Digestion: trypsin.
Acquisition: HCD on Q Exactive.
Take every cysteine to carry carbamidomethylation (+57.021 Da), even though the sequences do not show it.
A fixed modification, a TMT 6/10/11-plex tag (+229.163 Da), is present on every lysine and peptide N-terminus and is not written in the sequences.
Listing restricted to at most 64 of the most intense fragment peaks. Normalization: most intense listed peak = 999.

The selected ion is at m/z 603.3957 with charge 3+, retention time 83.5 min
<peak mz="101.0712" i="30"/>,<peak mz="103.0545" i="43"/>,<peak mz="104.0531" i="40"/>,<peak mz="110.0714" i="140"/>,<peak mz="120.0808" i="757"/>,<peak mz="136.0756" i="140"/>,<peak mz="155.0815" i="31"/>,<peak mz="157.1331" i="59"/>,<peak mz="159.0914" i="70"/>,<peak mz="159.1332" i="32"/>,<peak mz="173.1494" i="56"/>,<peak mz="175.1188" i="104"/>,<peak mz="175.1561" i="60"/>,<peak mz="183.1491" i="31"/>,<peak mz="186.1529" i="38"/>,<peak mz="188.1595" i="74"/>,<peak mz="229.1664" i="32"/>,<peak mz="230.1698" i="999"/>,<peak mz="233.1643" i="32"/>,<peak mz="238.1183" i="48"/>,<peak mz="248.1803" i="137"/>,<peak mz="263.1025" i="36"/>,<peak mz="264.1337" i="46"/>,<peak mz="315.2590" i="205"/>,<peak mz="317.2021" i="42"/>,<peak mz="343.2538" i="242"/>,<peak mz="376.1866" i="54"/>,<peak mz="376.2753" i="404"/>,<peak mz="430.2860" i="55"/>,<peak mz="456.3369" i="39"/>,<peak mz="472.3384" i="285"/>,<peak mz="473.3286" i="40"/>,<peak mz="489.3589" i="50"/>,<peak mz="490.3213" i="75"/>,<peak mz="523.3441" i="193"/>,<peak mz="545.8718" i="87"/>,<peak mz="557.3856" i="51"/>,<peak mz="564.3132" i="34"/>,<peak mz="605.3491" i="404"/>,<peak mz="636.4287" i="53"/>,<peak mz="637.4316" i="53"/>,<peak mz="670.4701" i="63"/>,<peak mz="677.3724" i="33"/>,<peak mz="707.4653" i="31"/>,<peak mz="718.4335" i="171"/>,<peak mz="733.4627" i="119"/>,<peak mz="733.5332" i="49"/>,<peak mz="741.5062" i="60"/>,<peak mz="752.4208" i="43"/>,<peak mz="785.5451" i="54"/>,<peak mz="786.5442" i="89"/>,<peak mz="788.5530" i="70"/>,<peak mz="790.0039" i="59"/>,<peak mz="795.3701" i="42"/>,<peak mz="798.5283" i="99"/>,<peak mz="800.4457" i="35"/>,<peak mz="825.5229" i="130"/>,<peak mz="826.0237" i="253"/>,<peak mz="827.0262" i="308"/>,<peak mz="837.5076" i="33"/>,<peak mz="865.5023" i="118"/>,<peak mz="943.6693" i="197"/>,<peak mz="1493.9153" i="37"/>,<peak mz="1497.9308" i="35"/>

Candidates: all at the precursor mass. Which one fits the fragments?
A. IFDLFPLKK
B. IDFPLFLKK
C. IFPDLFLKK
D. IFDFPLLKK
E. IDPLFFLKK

IFDLFPLKK, candidate A.

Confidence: almost certain, 99%
Explained peaks:
  230.1698 tag ion
  120.0808 Imm-F
  605.3491 b3
  376.2753 y1
  472.3384 y4²⁺
  343.2538 b1
  315.2590 a1
  943.6693 y4
  718.4335 b4
  733.4627 y8²⁺
  865.5023 b5
  545.8718 y5²⁺
  490.3213 b2
  376.1866 internal FDL
  733.5332 y2
  263.1025 internal FD
  837.5076 a5